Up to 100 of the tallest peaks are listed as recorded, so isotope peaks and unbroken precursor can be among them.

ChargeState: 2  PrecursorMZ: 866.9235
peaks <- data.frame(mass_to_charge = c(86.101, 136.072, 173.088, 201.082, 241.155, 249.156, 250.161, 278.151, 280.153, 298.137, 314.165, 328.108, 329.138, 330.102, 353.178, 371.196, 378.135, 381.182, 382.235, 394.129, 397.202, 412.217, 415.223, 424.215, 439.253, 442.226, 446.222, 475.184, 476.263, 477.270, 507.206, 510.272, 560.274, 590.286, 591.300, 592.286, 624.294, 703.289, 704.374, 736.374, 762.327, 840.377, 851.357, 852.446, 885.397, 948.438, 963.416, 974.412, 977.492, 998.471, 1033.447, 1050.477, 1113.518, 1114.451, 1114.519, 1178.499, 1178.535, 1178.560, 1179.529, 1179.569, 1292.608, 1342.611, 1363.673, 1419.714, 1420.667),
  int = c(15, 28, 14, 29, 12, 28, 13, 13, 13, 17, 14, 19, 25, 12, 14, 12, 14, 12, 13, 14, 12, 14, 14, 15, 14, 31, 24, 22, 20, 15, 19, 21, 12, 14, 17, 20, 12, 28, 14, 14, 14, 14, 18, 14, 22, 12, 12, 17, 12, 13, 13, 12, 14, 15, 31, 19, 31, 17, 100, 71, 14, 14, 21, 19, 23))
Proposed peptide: AELGALPDDFIDSLEK - good
Modified residues: none | Theoretical neutral mass: 1731.8567 Da | Precursor error: -14.0 ppm | Organism: Homo sapiens | Precursor neutral mass: 1731.832 Da | Residues whose order the peaks leave open: A1-L3, P7-F10, S13-K16
Ions assigned:
mz,ion
476.263,y(4)
591.300,y(5)
704.374,y(6)
1178.560,y(10)
1419.714,y(13)
371.196,b(4)
442.226,b(5)
353.178,b(4)-H2O
424.215,b(5)-H2O

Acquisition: Source species: Homo sapiens. Experimental condition: strain: 201B7 induced pluripotent stem cell line (passage 32); material: cell lysate tryptic digest. The enzyme used for digestion was trypsin. Instrument = TripleTOF 5600.